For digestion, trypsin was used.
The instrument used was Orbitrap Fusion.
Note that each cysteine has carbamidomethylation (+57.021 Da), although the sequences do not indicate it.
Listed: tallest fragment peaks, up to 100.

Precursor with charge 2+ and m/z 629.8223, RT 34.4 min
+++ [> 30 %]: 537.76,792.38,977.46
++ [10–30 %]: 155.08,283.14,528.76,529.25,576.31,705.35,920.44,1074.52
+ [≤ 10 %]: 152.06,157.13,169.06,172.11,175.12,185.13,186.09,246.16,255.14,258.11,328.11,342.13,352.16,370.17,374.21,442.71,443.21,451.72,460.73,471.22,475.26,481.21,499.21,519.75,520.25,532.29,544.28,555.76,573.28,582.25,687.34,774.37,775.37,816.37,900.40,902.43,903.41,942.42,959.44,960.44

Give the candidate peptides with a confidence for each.
LAPGQSETTQAR (99%)

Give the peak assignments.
{"y1 +R": 175.12, "y2 +A": 246.16, "y3 +Q": 374.21, "y4 +T": 475.26, "y5 +T": 576.31, "y6 +E": 705.35, "y7 +S": 792.38, "y8 +Q": 920.44, "y8++": 460.73, "y9 +G": 977.46, "y10 +P": 1074.52, "y10++": 537.76, "y11++ +A": 573.28, "b2 +LA": 185.13, "y6-H2O": 687.34, "y7-H2O": 774.37, "y8-H2O": 902.43, "y8-NH3": 903.41, "y8-H2O++": 451.72, "y9-H2O": 959.44, "y9-NH3": 960.44, "y10-H2O++": 528.76, "y10-NH3++": 529.25, "a2": 157.13, "internal PG": 155.08, "internal GQ": 186.09, "internal PGQ": 283.14, "internal PGQS": 370.17, "internal PGQSE": 499.21}

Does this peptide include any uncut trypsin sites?
Count: 0.

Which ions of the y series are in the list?
y1, y2, y3, y4, y5, y6, y7, y8, y9, y10 and y11.

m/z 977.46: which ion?
m/z 977.46 is y9: the last 9 residues (GQSETTQAR), charge 1+.